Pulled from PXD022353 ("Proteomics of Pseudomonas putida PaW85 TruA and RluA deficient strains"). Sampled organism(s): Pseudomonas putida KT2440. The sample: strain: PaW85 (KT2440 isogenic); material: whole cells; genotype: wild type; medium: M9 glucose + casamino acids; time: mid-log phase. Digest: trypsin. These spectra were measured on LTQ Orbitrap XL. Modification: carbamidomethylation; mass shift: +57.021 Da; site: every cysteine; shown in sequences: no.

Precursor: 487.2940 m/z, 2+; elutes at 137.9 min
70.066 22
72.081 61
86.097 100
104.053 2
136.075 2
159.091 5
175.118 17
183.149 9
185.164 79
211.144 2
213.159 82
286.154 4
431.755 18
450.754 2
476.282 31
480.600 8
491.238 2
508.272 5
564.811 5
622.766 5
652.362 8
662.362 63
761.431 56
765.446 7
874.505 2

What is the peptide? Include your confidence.
VLVWTVTR (confidence 99%)

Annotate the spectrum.
86.097	immonium L/I
213.159	b2
185.164	a2
662.362	y5
72.081	immonium V
761.431	y6
476.282	y4
175.118	y1
159.091	immonium W
286.154	internal VW
874.505	y7

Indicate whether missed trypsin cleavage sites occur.
The peptide contains none.